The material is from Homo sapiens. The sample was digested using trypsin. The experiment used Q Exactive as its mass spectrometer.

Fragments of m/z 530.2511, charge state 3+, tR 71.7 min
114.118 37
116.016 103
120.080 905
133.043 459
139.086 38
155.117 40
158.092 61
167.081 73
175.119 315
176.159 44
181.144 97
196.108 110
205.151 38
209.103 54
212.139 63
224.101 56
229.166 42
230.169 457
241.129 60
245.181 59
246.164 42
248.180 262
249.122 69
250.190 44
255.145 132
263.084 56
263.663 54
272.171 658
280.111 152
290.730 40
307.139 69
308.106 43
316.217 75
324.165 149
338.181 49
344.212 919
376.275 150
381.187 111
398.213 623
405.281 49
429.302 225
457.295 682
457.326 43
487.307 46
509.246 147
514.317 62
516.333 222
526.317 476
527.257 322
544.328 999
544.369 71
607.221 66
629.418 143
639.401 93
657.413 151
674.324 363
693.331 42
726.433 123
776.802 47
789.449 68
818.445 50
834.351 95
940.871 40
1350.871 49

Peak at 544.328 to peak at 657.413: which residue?
The residue mass of leucine or isoleucine (L/I) is 113.084, which matches the gap of 113.085.

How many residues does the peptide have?
The peptide has 11 residues.

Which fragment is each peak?
immonium F (120.080); immonium C(cam) (133.043); y1-NH3 (158.092); y1 (175.119); tag ion (230.169); y2-NH3 (255.145); y2 (272.171); int(C[+57.0215]F-CO) (280.111); int(C[+57.0215]F) (308.106); a1 (316.217); b1 (344.212); y4-H3PO4 (398.213); a2 (429.302); b2 (457.295); a3 (516.333); b3-H2O (526.317); y5-H3PO4 (527.257); b3 (544.328); y5-H2O (607.221); a4 (629.418); b4-H2O (639.401); b4 (657.413); y6-H3PO4 (674.324); y7-H3PO4 (834.351)

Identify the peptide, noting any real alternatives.
[+229.1629]-NLSLC[+57.0215]FEGS[+79.9663]PR
Match probability: 99%
Also possible: none found

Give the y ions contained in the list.
y1 and y2.

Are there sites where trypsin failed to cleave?
None present.